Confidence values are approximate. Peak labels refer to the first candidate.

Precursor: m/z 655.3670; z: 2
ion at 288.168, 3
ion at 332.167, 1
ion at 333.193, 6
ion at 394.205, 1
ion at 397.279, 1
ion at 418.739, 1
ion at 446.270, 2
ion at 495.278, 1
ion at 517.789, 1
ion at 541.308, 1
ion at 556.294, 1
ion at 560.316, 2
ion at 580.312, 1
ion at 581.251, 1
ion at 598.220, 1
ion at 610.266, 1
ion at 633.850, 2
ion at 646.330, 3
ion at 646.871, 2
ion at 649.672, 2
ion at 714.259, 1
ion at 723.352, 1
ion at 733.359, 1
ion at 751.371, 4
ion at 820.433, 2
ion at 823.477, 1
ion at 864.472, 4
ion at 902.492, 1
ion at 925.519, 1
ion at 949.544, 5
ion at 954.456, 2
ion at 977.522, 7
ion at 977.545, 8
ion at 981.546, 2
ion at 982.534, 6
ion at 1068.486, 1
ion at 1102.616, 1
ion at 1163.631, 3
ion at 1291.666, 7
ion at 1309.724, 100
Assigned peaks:
ion	m/z
y2 +WK	333.193
y3 +I	446.270
b7	751.371
b8 +L	864.472
b9 +I	977.545
b10 +W	1163.631
b6-H2O	646.330
b7-H2O	733.359
a9	949.544
precursor	1309.724
Ranked matches:
* RYGVTSSLIWK [90%]
Modified residues: none; Calculated monoisotopic mass: 1308.7190 Da; Precursor mass error: +0.3 ppm; Matched intensity: 70%; Cleavages seen: 4 of 10; Protein match: TonB-dependent receptor (CCNA_00210, A0A0H3C4Q2); Residues: 388-398; Species: Caulobacter vibrioides; Neutral mass: 1308.719 Da; Residues whose order the peaks leave open: R1-S7

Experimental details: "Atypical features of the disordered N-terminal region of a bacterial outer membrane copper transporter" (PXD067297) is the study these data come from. Species of origin: Caulobacter vibrioides NA1000. Proteins were digested with trypsin. Data acquired on timsTOF Pro.